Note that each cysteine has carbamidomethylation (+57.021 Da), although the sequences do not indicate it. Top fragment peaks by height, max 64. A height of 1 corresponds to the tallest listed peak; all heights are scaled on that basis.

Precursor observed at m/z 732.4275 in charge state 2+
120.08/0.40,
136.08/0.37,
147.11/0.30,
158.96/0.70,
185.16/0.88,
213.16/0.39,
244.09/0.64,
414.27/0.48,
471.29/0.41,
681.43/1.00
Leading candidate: LVDQLVDPLGPGIK (confidence 0.90)
PTMs: none; Chemical formula: C67H114N16O20; Monoisotopic mass: 1462.8395 Da; Error: +0.6 ppm; Backbone bonds with an ion: 5 of 13; From protein: Trifunctional enzyme subunit alpha, mitochondrial (Hadha, Q64428); Protein positions: 217-230; Species: Rattus norvegicus
Assigned peaks: 147.11 -> y1; 185.16 -> a2; 213.16 -> b2; 244.09 -> internal DQ; 414.27 -> y4; 471.29 -> y5; 681.43 -> y7

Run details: Source species: Rattus norvegicus. The sample: method: nanoLC-MS/MS, data-dependent acquisition, label-free. Digestion: trypsin.